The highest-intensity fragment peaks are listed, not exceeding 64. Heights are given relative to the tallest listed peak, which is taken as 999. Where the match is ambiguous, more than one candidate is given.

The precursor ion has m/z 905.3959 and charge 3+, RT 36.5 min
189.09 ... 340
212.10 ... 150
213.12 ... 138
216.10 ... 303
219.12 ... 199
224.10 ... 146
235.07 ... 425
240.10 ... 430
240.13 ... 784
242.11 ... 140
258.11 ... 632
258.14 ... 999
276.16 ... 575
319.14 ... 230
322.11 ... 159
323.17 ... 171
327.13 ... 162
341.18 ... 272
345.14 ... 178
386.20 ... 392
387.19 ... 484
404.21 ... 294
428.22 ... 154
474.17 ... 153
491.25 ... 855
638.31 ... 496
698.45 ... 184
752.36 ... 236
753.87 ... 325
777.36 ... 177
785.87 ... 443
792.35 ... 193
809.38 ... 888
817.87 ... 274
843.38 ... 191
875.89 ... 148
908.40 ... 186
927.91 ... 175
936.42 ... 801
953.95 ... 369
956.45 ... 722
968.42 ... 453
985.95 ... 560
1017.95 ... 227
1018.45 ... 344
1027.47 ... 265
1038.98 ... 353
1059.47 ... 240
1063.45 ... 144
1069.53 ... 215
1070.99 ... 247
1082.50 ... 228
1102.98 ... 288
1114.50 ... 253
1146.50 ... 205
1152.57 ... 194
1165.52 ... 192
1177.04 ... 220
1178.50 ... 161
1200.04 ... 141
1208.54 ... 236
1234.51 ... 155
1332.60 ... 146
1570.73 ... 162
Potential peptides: {"VASTSSM(ox)VGEDM(diox)RDMIFGNFSQEK": "toss-up, 50%", "VASTSSM(ox)VGEDMRDM(diox)IFGNFSQEK": "long shot, 35%", "other": "long shot, 15%"}
Too few site-determining ions to place the modification firmly.
From protein: Translation initiation factor IF-2 (infB, Q8KFT1) | Taxon: Chlorobaculum tepidum
Explained peaks for the first candidate:
| m/z | ion |
|---|---|
| 276.16 | y2 +EK |
| 404.21 | y3 +Q |
| 491.25 | y4 +S |
| 638.31 | y5 +F |
| 752.36 | y6 +N |
| 809.38 | y7 +G |
| 956.45 | y8 +F |
| 1069.53 | y9 +I |
| 817.87 | y13²⁺ |
| 968.42 | y16²⁺ +GED |
| 1017.95 | y17²⁺ +V |
| 1178.50 | y20²⁺ +SSM(ox) |
| 258.14 | b3 +VAS |
| 386.20 | y3-H2O |
| 387.19 | y3-NH3 |
| 792.35 | y7-NH3 |
| 1146.50 | y20-CH4SO²⁺ |
| 240.13 | b3-H2O |
| 341.18 | b4-H2O |
| 428.22 | b5-H2O |
| 189.09 | int(ST) |
| 216.10 | int(SQ) |
| 235.07 | int(SM(ox)) |
| 240.10 | int(QE-H2O) |
| 258.11 | int(QE) |
| 319.14 | int(FGN) |
| 322.11 | int(SSM(ox)) |
| 327.13 | int(SQE-H2O) |
| 345.14 | int(SQE) |
| 1018.45 | y17²⁺+i |

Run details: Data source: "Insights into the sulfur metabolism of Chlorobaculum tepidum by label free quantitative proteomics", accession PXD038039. Sampled organism(s): Chlorobaculum tepidum TLS. Conditions of this sample: material: extracellular sulfur globules; time: 40 hours post incubation. The proteins underwent trypsin digestion. Precursors were fragmented using HCD.